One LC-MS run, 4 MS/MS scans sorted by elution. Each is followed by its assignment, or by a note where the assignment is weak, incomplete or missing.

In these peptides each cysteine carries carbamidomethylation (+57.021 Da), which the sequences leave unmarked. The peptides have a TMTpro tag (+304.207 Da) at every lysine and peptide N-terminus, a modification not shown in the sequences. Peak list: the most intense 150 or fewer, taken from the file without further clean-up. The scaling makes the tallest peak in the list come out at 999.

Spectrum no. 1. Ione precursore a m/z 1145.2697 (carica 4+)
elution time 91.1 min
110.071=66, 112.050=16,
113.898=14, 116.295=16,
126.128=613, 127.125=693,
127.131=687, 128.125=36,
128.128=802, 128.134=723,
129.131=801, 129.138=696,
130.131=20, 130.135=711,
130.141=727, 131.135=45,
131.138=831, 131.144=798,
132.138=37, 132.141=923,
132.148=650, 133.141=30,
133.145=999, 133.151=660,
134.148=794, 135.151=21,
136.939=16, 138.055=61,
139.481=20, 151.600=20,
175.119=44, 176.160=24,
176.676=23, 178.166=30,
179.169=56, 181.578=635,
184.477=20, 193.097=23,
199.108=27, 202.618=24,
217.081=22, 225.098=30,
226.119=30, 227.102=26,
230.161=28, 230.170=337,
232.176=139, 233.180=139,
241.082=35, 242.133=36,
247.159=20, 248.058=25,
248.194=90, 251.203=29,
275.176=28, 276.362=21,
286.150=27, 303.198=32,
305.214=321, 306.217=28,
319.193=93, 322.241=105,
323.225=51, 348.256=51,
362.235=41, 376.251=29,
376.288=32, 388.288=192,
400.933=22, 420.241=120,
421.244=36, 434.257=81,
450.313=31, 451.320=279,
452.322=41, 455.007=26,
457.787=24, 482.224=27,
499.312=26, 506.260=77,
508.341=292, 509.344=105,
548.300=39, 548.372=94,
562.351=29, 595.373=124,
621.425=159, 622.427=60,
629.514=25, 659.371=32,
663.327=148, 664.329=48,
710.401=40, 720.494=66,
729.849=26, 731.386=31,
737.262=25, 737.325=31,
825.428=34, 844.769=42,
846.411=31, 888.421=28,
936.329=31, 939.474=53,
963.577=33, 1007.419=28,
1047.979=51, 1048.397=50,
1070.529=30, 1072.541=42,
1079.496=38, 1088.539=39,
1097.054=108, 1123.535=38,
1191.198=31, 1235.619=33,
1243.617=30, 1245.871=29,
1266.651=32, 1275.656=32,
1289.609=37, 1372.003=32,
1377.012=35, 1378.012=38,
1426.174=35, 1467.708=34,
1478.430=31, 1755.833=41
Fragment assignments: 451.320 is y1, 508.341 is y2, 621.425 is y3, 720.494 is y4, 963.577 is y6, 420.241 is b1, 548.300 is b2, 663.327 is b3, 939.474 is b5, 110.071 is imm H, 305.214 is cleaved tag, 126.128 is tag reporter, 127.125 is tag reporter, 127.131 is tag reporter, 128.125 is tag reporter, 128.128 is tag reporter, 128.134 is tag reporter, 129.131 is tag reporter, 129.138 is tag reporter, 130.131 is tag reporter, 130.135 is tag reporter, 130.141 is tag reporter, 131.135 is tag reporter, 131.138 is tag reporter, 131.144 is tag reporter, 132.138 is tag reporter, 132.141 is tag reporter, 132.148 is tag reporter, 133.141 is tag reporter, 133.145 is tag reporter, 133.151 is tag reporter, 134.148 is tag reporter, 135.151 is tag reporter, 306.217 is cleaved tag 13C, 421.244 is b1 13C, 452.322 is y1 13C, 509.344 is y2 13C, 622.427 is y3 13C, 664.329 is b3 13C
Likeliest peptide: DQDLYS[Phospho]DKS[Phospho]DKENDPEHDES[Phospho]DNEVLGK (0.75); or something unlisted (0.25)
Observed mass: 4577.050 Da

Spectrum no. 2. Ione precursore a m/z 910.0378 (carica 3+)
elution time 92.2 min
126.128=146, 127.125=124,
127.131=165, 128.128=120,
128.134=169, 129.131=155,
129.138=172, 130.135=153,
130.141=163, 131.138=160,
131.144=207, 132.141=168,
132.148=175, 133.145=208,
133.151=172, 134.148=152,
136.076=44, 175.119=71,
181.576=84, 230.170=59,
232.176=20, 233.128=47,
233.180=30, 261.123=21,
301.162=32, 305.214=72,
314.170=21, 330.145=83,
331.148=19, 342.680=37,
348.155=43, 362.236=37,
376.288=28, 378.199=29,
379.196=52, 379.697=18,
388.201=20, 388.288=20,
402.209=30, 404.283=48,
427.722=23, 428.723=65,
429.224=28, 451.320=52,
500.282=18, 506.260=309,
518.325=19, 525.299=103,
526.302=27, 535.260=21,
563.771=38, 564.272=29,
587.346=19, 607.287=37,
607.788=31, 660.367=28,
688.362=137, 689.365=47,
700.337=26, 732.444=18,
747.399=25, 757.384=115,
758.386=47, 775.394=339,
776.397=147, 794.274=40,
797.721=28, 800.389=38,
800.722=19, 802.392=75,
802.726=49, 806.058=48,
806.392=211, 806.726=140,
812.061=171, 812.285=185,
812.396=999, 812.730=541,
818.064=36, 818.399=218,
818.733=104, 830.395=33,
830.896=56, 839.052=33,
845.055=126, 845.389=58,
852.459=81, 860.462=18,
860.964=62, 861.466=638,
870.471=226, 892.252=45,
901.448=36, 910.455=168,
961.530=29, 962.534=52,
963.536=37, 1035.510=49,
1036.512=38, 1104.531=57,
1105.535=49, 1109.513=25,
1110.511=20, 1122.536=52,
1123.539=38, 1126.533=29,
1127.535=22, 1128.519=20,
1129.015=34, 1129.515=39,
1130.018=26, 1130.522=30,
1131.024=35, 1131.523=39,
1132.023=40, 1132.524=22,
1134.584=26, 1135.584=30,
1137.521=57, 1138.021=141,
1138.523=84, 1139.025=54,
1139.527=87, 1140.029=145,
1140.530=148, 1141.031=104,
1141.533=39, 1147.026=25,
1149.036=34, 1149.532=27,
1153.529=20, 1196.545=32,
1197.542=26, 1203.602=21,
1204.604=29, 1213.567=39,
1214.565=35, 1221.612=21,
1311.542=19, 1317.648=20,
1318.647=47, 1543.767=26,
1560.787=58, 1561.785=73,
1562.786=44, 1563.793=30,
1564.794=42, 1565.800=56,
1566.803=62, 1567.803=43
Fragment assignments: 175.119 is y1, 362.236 is b1, 525.299 is b2, 688.362 is b3, 775.394 is b4, 1035.510 is b6, 1122.536 is b7, 1221.612 is b8, 301.162 is y3-H3PO4, 402.209 is y4-H3PO4, 757.384 is b4-H2O, 1104.531 is b7-H2O, 1203.602 is b8-H2O, 660.367 is a3, 747.399 is a4, 136.076 is imm Y, 305.214 is cleaved tag, 126.128 is tag reporter, 127.125 is tag reporter, 127.131 is tag reporter, 128.128 is tag reporter, 128.134 is tag reporter, 129.131 is tag reporter, 129.138 is tag reporter, 130.135 is tag reporter, 130.141 is tag reporter, 131.138 is tag reporter, 131.144 is tag reporter, 132.141 is tag reporter, 132.148 is tag reporter, 133.145 is tag reporter, 133.151 is tag reporter, 134.148 is tag reporter, 526.302 is b2 13C, 689.365 is b3 13C, 758.386 is b4-H2O 13C, 776.397 is b4 13C, 1036.512 is b6 13C, 1105.535 is b7-H2O 13C, 1123.539 is b7 13C, 1204.604 is b8-H2O 13C
Likeliest peptide: GYYSPYSVS[Phospho]GSGS[Phospho]TAGSRTGS[Phospho]R (0.25); or GYYSPYSVSGS[Phospho]GS[Phospho]TAGSRTGS[Phospho]R (0.20); or GYYSPYSVS[Phospho]GS[Phospho]GSTAGSRTGS[Phospho]R (0.20); or GYYSPYSVS[Phospho]GSGS[Phospho]TAGSRT[Phospho]GSR (0.05); or something unlisted (0.30)
Localization is not certain.
Observed mass: 2727.092 Da

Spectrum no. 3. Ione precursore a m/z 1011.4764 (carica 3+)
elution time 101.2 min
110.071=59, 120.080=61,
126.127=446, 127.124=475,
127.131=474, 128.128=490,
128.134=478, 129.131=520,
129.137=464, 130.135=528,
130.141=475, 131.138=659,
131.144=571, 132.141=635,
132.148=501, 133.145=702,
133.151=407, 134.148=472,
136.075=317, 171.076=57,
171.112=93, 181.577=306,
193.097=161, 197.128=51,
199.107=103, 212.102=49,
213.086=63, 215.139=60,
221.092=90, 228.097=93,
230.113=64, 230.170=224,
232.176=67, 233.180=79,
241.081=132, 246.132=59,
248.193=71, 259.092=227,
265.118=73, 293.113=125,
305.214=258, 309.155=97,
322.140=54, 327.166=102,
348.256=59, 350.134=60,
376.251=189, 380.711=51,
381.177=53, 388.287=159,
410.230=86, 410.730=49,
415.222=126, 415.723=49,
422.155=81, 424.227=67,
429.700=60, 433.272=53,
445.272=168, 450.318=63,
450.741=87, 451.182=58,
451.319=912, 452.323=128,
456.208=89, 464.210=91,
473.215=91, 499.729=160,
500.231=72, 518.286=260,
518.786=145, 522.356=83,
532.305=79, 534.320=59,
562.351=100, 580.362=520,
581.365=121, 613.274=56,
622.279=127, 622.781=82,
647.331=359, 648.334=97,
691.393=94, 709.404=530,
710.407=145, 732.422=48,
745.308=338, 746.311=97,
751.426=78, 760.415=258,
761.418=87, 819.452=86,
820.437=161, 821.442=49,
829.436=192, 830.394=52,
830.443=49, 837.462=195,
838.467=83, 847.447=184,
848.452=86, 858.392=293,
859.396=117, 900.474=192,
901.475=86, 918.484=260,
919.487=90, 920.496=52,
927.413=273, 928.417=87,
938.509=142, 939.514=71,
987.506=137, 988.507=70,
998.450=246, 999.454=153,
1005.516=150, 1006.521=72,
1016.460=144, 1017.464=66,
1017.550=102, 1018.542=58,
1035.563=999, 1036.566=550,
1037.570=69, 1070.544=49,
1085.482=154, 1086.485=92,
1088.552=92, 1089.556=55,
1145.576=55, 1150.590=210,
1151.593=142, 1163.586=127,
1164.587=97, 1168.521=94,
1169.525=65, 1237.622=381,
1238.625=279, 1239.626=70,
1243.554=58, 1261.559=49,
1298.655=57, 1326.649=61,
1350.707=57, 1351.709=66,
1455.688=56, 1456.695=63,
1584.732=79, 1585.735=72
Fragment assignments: 451.319 is y1, 580.362 is y2, 709.404 is y3, 837.462 is y4, 938.509 is y5, 1035.563 is y6, 518.286 is y6 2+, 1150.590 is y7, 1237.622 is y8, 1350.707 is y9, 376.251 is b1, 745.308 is b4, 858.392 is b5, 1016.460 is b7, 1261.559 is b10, 562.351 is y2-H2O, 691.393 is y3-H2O, 819.452 is y4-H2O, 820.437 is y4-NH3, 410.230 is y4-H2O 2+, 1017.550 is y6-H2O, 445.272 is b2-H3PO4, 532.305 is b3-H3PO4, 647.331 is b4-H3PO4, 760.415 is b5-H3PO4, 847.447 is b6-H3PO4, 927.413 is b6-H2O, 918.484 is b7-H3PO4, 998.450 is b7-H2O, 1005.516 is b8-H3PO4, 1085.482 is b8-H2O, 1163.586 is b10-H3PO4, 1243.554 is b10-H2O, 1326.649 is b11-H3PO4, 1455.688 is b12-H3PO4, 1584.732 is b13-H3PO4, 348.256 is a1, 830.394 is a5, 171.112 is internal PT-CO, 193.097 is internal GY-CO, 199.107 is internal PT, 212.102 is internal TQ-H2O, 213.086 is internal DP, 221.092 is internal GY, 230.113 is internal TQ, 241.081 is internal EE-H2O, 259.092 is internal EE, 265.118 is internal YE-CO, 293.113 is internal YE, 309.155 is internal PTQ-H2O, 322.140 is internal TGY, 327.166 is internal PTQ, 350.134 is internal GYE, 422.155 is internal YEE, 451.182 is internal TGYE, 456.208 is internal PTQE, 136.075 is imm Y, 305.214 is cleaved tag, 126.127 is tag reporter, 127.124 is tag reporter, 127.131 is tag reporter, 128.128 is tag reporter, 128.134 is tag reporter, 129.131 is tag reporter, 129.137 is tag reporter, 130.135 is tag reporter, 130.141 is tag reporter, 131.138 is tag reporter, 131.144 is tag reporter, 132.141 is tag reporter, 132.148 is tag reporter, 133.145 is tag reporter, 133.151 is tag reporter, 134.148 is tag reporter, 410.730 is y4-H2O 2+ 13C, 452.323 is y1 13C, 518.786 is y6 2+ 13C, 581.365 is y2 13C, 648.334 is b4-H3PO4 13C, 710.407 is y3 13C, 746.311 is b4 13C, 761.418 is b5-H3PO4 13C, 821.442 is y4-NH3 13C, 838.467 is y4 13C, 848.452 is b6-H3PO4 13C, 859.396 is b5 13C, 919.487 is b7-H3PO4 13C, 920.496 is b7-H3PO4 13C2, 928.417 is b6-H2O 13C, 939.514 is y5 13C, 999.454 is b7-H2O 13C, 1006.521 is b8-H3PO4 13C, 1017.464 is b7 13C, 1036.566 is y6 13C, 1037.570 is y6 13C2, 1086.485 is b8-H2O 13C, 1151.593 is y7 13C, 1164.587 is b10-H3PO4 13C, 1238.625 is y8 13C, 1239.626 is y8 13C2, 1351.709 is y9 13C, 1456.695 is b12-H3PO4 13C, 1585.735 is b13-H3PO4 13C
Likeliest peptide: AS[Phospho]SDLSASTGYEEISDPTQEEK (0.70); or ASS[Phospho]DLSASTGYEEISDPTQEEK (0.30)
Localization is not certain.
Source protein: SH3 and PX domain-containing protein 2B (Sh3pxd2b, A2AAY5) | Location: 498-519 | Observed mass: 3031.407 Da

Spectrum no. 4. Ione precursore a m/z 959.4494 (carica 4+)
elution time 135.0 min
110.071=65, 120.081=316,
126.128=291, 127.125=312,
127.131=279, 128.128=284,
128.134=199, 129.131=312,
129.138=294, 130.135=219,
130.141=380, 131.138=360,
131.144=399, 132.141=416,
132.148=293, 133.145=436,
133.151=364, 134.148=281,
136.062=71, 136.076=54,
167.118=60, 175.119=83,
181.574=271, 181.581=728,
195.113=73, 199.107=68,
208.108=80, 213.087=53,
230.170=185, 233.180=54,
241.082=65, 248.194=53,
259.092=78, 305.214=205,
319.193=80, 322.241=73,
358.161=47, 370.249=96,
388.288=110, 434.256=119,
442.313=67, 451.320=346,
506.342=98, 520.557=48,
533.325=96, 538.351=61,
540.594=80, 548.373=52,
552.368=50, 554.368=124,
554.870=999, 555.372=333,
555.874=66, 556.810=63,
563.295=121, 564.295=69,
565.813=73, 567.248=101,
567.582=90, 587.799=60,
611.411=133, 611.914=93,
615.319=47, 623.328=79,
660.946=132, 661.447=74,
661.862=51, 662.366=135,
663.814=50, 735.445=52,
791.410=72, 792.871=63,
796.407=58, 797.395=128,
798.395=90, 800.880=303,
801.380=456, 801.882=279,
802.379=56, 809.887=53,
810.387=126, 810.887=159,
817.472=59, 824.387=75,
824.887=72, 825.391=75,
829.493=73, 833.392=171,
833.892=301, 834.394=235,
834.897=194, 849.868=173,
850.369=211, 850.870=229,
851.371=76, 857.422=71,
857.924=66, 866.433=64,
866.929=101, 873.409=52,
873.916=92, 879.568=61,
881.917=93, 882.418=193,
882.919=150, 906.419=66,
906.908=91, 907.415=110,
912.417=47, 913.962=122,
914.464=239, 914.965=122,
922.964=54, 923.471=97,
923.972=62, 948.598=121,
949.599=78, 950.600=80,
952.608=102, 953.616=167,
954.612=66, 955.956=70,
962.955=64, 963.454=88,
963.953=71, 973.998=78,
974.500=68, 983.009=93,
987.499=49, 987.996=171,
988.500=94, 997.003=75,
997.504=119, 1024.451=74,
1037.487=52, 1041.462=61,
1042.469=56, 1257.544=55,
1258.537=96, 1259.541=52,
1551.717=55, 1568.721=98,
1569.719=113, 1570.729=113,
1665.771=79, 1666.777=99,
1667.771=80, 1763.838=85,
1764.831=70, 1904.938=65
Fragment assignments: 175.119 is y1, 563.295 is y5, 797.395 is y7, 912.417 is y8, 1041.462 is y9, 1257.544 is y11, 1568.721 is y14, 1665.771 is y15, 833.392 is y15 2+, 881.917 is y16 2+, 434.256 is b1, 849.868 is b11 2+, 906.419 is b12 2+, 962.955 is b13 2+, 824.387 is y15-H2O 2+, 873.409 is y16-NH3 2+, 829.493 is b4-H3PO4, 556.810 is b7-H3PO4 2+, 800.880 is b11-H3PO4 2+, 857.422 is b12-H3PO4 2+, 913.962 is b13-H3PO4 2+, 987.499 is b14-H3PO4 2+, 358.161 is internal EDI, 120.081 is imm F, 305.214 is cleaved tag, 126.128 is tag reporter, 127.125 is tag reporter, 127.131 is tag reporter, 128.128 is tag reporter, 128.134 is tag reporter, 129.131 is tag reporter, 129.138 is tag reporter, 130.135 is tag reporter, 130.141 is tag reporter, 131.138 is tag reporter, 131.144 is tag reporter, 132.141 is tag reporter, 132.148 is tag reporter, 133.145 is tag reporter, 133.151 is tag reporter, 134.148 is tag reporter, 564.295 is y5 13C, 798.395 is y7 13C, 801.380 is b11-H3PO4 2+ 13C, 801.882 is b11-H3PO4 2+ 13C2, 802.379 is b11-H3PO4 2+ 13C3, 824.887 is y15-H2O 2+ 13C, 825.391 is y15-H2O 2+ 13C2, 833.892 is y15 2+ 13C, 834.394 is y15 2+ 13C2, 834.897 is y15 2+ 13C3, 850.369 is b11 2+ 13C, 850.870 is b11 2+ 13C2, 851.371 is b11 2+ 13C3, 857.924 is b12-H3PO4 2+ 13C, 873.916 is y16-NH3 2+ 13C, 882.418 is y16 2+ 13C, 882.919 is y16 2+ 13C2, 914.464 is b13-H3PO4 2+ 13C, 914.965 is b13-H3PO4 2+ 13C2, 963.454 is b13 2+ 13C, 963.953 is b13 2+ 13C2, 987.996 is b14-H3PO4 2+ 13C, 988.500 is b14-H3PO4 2+ 13C2, 1042.469 is y9 13C, 1258.537 is y11 13C, 1259.541 is y11 13C2, 1569.719 is y14 13C, 1570.729 is y14 13C2, 1666.777 is y15 13C, 1667.771 is y15 13C2
Likeliest peptide: ERRT[Phospho]PADDEEDILFPPPTLTDEDFSPFGSR via the M+1 peak (0.90)
Modified residues: phosphorylation on T4 | Monoisotopic mass: 3832.7794 Da | Source protein: WASH complex subunit 2 (Washc2, Q6PGL7) | Location: 319-348 | Observed mass: 3833.768 Da (M+1 peak)

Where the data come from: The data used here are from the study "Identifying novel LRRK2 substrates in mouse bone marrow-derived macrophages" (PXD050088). The origin of the sample is Mus musculus. Cells lysed in urea buffer, reduced, alkylated, digested with LysC and trypsin, TMTpro 16-plex labelled and pooled. Phosphopeptides enriched by sequential metal oxide affinity chromatography (SMOAC), basic reversed-phase fractionated, analysed on an Orbitrap Eclipse with HCD MS2 or SPS MS3. Proteolytic enzyme: trypsin. Fragmentation: HCD; instrument: Orbitrap Eclipse.